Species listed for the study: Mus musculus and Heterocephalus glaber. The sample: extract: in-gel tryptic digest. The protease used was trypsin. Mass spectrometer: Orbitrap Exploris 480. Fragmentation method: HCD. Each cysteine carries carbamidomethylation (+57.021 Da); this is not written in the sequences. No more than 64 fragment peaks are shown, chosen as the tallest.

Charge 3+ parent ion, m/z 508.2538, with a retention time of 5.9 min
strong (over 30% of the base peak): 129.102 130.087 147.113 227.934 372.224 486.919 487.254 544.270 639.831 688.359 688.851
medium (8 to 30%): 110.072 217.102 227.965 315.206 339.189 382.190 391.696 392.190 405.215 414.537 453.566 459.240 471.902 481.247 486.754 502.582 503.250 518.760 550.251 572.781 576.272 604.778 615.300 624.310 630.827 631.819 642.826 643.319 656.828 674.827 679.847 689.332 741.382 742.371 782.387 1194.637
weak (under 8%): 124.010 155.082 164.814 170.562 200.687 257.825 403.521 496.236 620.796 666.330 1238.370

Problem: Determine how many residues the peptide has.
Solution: Number of residues: 14.

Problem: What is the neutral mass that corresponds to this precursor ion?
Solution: First m/z − 1.00728, then × 3: 1521.740 Da.

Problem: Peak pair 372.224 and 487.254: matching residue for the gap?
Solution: Gap of 115.030 observed, consistent with residue mass 115.027 for aspartate (D).

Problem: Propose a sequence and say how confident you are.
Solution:
1) M[+15.9949]PPRKDTGHDGPAK, probability 99%

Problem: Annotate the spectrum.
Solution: 147.113 y1; 315.206 y3; 372.224 y4; 487.254 y5; 624.310 y6; 782.387 y8; 391.696 y8 2+; 639.831 y12 2+; 688.359 y13 2+; 459.240 y13 3+; 741.382 b6; 518.760 b9 2+; 576.272 b10 2+; 604.778 b11 2+; 129.102 y1-H2O; 130.087 y1-NH3; 630.827 y12-H2O 2+; 679.847 y13-NH3 2+; 217.102 a2; 486.919 parent-CH4SO 3+; 502.582 parent-NH3 3+; 155.082 internal GP; 110.072 imm(H)